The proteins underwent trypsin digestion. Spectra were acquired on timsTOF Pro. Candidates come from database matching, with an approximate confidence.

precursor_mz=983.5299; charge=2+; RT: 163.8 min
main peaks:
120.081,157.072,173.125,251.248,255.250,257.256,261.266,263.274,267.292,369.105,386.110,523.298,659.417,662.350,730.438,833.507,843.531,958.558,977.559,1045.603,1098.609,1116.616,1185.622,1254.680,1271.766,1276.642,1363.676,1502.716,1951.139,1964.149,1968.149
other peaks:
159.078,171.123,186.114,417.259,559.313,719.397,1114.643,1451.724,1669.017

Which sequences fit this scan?
[TMTpro]-GPSIALDSAC[Carbamidomethyl]SSSLLAL - 0.99

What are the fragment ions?
| m/z | ion |
|---|---|
| 659.417 | b4 |
| 730.438 | b5 +A |
| 843.531 | b6 +L |
| 958.558 | b7 +D |
| 1045.603 | b8 +S |
| 1116.616 | b9 +A |
| 1276.642 | b10 +C[Carbamidomethyl] |
| 1363.676 | b11 +S |
| 1098.609 | b9-18 |

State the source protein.
Fatty acid synthase (Fasn, G3GXD7), residues 152 to 168; the same sequence is also encoded elsewhere (other genes: 1).

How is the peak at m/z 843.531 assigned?
The identity of the m/z 843.531 peak is b6: the first 6 residues (GPSIAL), charge 1+.